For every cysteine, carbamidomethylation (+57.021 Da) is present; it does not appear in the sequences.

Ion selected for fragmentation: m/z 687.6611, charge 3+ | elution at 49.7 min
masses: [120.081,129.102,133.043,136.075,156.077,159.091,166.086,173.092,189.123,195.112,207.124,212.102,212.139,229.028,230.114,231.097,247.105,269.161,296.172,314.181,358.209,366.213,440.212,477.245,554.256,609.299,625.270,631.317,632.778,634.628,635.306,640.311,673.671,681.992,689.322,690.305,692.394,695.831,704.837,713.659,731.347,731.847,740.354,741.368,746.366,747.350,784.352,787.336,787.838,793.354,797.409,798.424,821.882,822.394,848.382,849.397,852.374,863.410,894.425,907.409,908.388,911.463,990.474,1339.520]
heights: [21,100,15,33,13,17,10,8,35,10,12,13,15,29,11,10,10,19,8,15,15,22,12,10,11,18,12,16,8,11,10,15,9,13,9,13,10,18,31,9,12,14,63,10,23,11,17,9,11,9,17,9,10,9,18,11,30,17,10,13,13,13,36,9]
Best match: KTQPNLDNCPFHDQPHL (confidence 90%)
PTMs: only the fixed ones
Molecular formula: C89H133N27O28S
Monoisotopic mass: 2059.9534 Da
Error: +3.9 ppm
Explained intensity: 36%
Backbone bonds with an ion: 10 of 16
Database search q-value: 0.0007
Order taken from the database: K1-Q3, P4-L6, P10-F11, H16-L17
Explained peaks: F immonium at 120.081, C(cam) immonium at 133.043, b2-H2O at 212.139, y2 at 269.161, b3 at 358.209, y3 at 366.213, int(PNLD) at 440.212, y4-NH3 at 477.245, int(PNLDN) at 554.256, y5 at 609.299, int(PFHDQ) at 625.270, y10 2+ at 632.778, p-NH3 3+ at 681.992, y11 2+ at 690.305, y6 at 746.366, b13 2+ at 784.352, b7 at 797.409, b14 2+ at 848.382, y14 2+ at 852.374, b8-NH3 at 894.425, y15-H2O 2+ at 907.409, b8 at 911.463, y8 at 990.474

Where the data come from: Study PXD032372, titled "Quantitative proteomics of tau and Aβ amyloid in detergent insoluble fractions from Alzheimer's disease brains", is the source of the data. The analysed material came from Homo sapiens. Conditions of this sample: material: frontal cortex; clinical group: Alzheimer's disease. The protease used was Lys-N. Peptides were fragmented with HCD and the spectra were recorded on Orbitrap Eclipse.